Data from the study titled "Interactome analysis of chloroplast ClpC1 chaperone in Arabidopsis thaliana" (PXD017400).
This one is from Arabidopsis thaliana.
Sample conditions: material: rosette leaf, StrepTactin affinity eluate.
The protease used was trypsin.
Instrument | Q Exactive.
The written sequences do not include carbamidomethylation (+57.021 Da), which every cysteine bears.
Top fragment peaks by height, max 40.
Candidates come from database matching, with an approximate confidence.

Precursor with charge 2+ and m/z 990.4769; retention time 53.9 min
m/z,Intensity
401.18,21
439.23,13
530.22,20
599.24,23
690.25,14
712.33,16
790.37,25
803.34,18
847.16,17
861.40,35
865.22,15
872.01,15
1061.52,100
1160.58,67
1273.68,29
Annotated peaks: 439.23: y3 +YEK, 790.37: y6 +STY, 861.40: y7 +A, 1061.52: y9 +SI, 1160.58: y10 +V, 1273.68: y11 +L, 401.18: b4-NH3, 530.22: b5-NH3, 690.25: b6-NH3, 803.34: b7-NH3
Possible peptides: {"QAAFECLVSIASTYYEK": "high, 90%"}
Mods: only the fixed ones | Calculated mass: 1978.9346 Da | Mass error: +2.3 ppm | Intensity explained: 80% | Bonds covered: 6 of 16 | Protein match: Importin subunit beta-1 (KPNB1, Q9FJD4) | Protein positions: 237-253 | Protein's organism: Arabidopsis thaliana | Order not fixed by the main ion series: Q1-C6, S9-I10, S12-Y14, Y15-K17